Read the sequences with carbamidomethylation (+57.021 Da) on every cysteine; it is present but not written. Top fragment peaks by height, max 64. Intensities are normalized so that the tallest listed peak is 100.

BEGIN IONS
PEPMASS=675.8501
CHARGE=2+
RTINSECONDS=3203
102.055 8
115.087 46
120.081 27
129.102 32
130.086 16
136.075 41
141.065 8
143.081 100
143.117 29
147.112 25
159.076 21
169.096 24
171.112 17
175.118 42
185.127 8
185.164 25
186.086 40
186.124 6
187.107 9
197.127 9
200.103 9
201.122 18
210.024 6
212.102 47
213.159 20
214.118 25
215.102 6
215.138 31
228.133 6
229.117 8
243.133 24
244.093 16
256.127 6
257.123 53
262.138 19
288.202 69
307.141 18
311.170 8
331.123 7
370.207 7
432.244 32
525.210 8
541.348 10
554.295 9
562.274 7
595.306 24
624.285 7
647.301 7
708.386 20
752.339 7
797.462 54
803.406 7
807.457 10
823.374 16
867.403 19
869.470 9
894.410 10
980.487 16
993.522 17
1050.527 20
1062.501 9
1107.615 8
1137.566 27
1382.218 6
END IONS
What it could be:
#1 AAASGGEVLYGLDK, 0.99
Modified residues: none; Chemical formula: C59H95N15O21; Monoisotopic mass: 1349.6827 Da; Matched intensity: 37%; Cleavages seen: 9 of 13; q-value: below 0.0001; Precursor neutral mass: 1349.686 Da; Stretches of unproven order: S4-G5, G6-E7, G11-L12
Ion assignments: Imm-E = 102.055; a2 = 115.087; y1-H2O = 129.102; y1-NH3 = 130.086; Imm-Y = 136.075; b2 = 143.081; y1 = 147.112; a3 = 186.124; b3 = 214.118; int. GGE = 244.093; y2 = 262.138; int. SGGE = 331.123; y4 = 432.244; y5 = 595.306; y6 = 708.386; y7 = 807.457; y9 = 993.522; y11 = 1137.566

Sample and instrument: Derived from Phaeocystis antarctica. The study examines how the Antarctic haptophyte Phaeocystis antarctica responds to a matrix of iron and vitamin B12 conditions, testing whether it requires B12. Cultures were analysed by label-free shotgun proteomics with proteogenomics, which detected a B12-independent methionine synthase fusion protein (MetE-fusion). Enzymatic digestion was performed using trypsin. The spectra were recorded on Q Exactive.